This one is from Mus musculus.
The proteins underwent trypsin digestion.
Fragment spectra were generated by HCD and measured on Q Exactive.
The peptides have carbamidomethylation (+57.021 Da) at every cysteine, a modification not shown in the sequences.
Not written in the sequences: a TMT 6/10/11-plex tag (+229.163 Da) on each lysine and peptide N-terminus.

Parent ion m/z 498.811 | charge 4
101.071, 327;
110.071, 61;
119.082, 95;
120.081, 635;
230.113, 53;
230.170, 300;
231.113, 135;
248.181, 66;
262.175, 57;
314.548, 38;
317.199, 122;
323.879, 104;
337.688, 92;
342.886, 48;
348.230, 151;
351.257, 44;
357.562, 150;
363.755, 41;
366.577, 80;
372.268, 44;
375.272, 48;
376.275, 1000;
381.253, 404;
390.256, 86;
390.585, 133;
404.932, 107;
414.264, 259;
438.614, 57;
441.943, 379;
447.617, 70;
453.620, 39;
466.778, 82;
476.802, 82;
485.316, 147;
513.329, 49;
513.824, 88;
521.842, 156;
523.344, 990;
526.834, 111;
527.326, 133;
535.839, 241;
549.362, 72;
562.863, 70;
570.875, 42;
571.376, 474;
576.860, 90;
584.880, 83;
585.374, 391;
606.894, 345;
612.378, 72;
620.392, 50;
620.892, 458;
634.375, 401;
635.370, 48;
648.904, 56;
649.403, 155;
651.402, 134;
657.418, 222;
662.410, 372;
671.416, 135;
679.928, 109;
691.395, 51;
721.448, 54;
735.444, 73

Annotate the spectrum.
376.28 y1
523.34 y2
262.18 y2++
651.40 y3
372.27 b2++
485.32 b4++
323.88 b4+++
535.84 b5++
357.56 b5+++
585.37 b6++
390.59 b6+++
620.89 b7++
414.26 b7+++
671.42 b8++
735.44 b9++
634.38 y3-NH3
363.76 b2-NH3++
476.80 b4-NH3++
526.83 b5-H2O++
527.33 b5-NH3++
576.86 b6-NH3++
612.38 b7-NH3++
662.41 b8-H2O++
230.11 internal TQ
101.07 immonium Q
120.08 immonium F
230.17 cleaved tag

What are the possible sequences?
KRPETVATQFK (confidence 0.99)